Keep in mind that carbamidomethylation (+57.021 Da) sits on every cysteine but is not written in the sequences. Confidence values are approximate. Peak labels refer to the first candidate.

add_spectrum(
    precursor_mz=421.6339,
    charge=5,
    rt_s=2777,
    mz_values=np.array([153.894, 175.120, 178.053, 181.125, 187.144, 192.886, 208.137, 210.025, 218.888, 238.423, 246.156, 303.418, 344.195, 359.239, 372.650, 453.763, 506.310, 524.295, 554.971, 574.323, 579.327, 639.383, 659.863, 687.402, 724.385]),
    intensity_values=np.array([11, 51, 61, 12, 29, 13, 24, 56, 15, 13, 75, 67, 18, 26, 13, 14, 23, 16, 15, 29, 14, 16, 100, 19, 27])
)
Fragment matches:
- y1 +R, 175.120
- y2 +A, 246.156
- y3 +I, 359.239
- y4 +F, 506.310
- y11++, 659.863
- y12++ +E, 724.385
- b4, 344.195
- b7-H2O, 639.383
Proposed peptide: GGKTVTIEPHRHEGVFIAR 90%
Calculated monoisotopic mass: 2103.1338 Da
Precursor error: -0.3 ppm
Explained intensity: 44%
Protein's organism: Drosophila virilis
Neutral mass: 2103.133 Da
Order taken from the database: G1-T4, V5-I7, P9-V15

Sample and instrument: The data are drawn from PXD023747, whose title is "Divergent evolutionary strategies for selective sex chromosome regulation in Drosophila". The biological material was derived from Drosophila virilis. Sample details: treatment: FLAG pull-down of MSL2vir-FLAG; extract: anti-FLAG affinity purification, on-bead tryptic digest. Enzyme used for proteolysis: trypsin. MS instrument: Q Exactive HF | fragmentation: HCD.